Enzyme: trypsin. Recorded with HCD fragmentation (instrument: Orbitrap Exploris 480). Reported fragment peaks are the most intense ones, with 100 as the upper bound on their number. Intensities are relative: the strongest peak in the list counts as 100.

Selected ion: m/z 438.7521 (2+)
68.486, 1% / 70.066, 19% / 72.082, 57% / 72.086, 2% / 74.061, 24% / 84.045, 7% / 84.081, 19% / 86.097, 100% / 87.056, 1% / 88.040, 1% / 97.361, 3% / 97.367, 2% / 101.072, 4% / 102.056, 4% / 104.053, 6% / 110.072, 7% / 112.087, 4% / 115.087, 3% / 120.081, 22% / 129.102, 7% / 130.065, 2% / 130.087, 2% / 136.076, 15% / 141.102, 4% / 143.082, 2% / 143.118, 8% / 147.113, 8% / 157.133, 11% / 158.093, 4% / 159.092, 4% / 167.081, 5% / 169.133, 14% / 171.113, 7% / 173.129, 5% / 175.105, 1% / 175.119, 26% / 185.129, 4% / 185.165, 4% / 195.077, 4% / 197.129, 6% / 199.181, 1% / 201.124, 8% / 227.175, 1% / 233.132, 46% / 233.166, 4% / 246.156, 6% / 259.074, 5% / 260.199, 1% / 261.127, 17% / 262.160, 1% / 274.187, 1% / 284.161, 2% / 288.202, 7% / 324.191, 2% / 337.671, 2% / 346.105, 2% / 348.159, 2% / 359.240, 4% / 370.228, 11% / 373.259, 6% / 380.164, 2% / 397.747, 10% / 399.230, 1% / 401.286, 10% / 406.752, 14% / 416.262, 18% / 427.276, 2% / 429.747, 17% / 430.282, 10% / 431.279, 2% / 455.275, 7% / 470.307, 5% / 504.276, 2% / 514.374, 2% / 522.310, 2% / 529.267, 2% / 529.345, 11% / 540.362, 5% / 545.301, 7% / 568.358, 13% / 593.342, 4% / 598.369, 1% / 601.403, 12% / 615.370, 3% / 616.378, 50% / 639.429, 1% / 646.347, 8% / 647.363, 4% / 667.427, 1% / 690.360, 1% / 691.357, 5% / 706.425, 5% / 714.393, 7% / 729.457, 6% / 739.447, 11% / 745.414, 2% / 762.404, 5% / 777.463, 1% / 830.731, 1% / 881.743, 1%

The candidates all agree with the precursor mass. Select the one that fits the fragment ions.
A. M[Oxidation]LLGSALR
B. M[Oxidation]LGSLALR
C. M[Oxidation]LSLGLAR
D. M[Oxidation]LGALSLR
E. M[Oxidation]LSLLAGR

C; M[Oxidation]LSLGLAR.

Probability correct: 99%
Peak identities: 86.097 -> imm. L/I | 104.053 -> imm. M | 112.087 -> imm. R-NH3 | 158.093 -> y1-NH3 | 175.119 -> y1 | 197.129 -> b2-CH4SO | 233.132 -> a2 | 246.156 -> y2 | 261.127 -> b2 | 284.161 -> b3-CH4SO | 348.159 -> b3 | 359.240 -> y3 | 406.752 -> parent-CH4SO++ | 416.262 -> y4 | 429.747 -> parent-H2O++ | 529.345 -> y5 | 598.369 -> y6-H2O | 616.378 -> y6 | 729.457 -> y7